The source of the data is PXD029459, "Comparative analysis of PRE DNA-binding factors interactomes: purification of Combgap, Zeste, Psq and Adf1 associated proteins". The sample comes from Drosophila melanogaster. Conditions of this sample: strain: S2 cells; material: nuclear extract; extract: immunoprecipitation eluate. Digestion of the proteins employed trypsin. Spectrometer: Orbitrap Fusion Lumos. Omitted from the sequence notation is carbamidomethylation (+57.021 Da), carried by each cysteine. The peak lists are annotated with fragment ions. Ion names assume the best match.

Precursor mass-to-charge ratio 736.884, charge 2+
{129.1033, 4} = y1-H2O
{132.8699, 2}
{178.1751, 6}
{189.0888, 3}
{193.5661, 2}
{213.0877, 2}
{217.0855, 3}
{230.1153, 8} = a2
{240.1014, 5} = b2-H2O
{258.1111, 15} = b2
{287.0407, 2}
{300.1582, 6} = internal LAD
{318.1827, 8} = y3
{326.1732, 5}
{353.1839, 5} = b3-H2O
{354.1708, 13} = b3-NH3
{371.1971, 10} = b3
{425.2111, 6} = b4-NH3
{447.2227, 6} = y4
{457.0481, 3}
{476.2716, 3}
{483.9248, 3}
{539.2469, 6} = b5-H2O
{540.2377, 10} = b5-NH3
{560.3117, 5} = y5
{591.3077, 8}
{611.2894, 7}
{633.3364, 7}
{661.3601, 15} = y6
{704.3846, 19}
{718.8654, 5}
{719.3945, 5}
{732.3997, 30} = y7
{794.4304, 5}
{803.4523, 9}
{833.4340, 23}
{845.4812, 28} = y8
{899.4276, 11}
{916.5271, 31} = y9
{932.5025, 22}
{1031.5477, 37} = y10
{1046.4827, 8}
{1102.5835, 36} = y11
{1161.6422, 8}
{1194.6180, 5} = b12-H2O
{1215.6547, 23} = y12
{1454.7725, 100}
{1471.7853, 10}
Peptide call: QELADALATLEGNK (prob. 99%)
Calculated mass: 1471.7518 Da
Organism: Drosophila melanogaster
Observed mass: 1471.753 Da